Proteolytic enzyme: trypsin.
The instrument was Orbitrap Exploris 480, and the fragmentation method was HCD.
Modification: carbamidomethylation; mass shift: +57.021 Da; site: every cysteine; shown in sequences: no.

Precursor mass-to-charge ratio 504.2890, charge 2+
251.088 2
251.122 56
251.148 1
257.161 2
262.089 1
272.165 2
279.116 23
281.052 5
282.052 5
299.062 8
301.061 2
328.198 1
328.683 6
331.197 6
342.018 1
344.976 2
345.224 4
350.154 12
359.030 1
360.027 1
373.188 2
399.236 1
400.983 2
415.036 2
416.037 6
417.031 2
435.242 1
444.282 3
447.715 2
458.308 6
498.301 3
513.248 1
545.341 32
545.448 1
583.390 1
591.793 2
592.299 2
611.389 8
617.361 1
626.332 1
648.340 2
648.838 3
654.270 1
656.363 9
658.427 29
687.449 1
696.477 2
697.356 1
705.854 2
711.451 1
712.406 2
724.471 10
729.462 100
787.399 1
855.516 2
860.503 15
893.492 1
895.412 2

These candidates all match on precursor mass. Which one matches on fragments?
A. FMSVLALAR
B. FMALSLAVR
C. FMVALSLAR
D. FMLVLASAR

It's B: FMALSLAVR. Tally of matched b and y ions: 3 for A, 8 for B, 3 for C and 3 for D.

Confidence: high
Peak labels:
345.224 y3
458.308 y4
545.341 y5
658.427 y6
729.462 y7
860.503 y8
279.116 b2
350.154 b3
257.161 y2-NH3
328.198 y3-NH3
711.451 y7-H2O
251.122 a2